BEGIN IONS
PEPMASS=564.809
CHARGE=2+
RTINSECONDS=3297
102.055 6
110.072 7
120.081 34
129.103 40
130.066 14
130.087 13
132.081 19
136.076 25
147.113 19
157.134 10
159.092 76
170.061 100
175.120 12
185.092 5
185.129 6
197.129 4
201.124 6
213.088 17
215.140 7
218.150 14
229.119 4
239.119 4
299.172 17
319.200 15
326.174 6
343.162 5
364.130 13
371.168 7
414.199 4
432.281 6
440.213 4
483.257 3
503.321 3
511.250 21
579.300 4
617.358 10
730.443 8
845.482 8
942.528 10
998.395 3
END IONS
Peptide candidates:
  WPDINAITAK [very strong, 99%]
PTMs: none
Calculated monoisotopic mass: 1127.5975 Da
Cleavages seen: 9 of 9
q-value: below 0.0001
Protein: V-type ATPase subunit (FUT82_06445, A0A0B7GVV1)
Measured neutral mass: 1127.603 Da
Stretches of unproven order: none
Fragment annotation: 159.092 is W immonium, 129.103 is y1-H2O, 511.250 is int(PDINA), 147.113 is y1, 299.172 is int(INA), 319.200 is y3, 218.150 is y2, 130.087 is y1-NH3, 617.358 is y6, 942.528 is y9, 845.482 is y8, 730.443 is y7, 371.168 is a3, 201.124 is y2-NH3, 326.174 is int(PDI), 432.281 is y4, 343.162 is int(DIN), 414.199 is int(DINA), 440.213 is int(PDIN), 503.321 is y5

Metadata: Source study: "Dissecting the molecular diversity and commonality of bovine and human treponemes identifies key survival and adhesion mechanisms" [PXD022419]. Sample conditions: material: cell pellet. The proteins underwent trypsin digestion. Instrument = Q Exactive.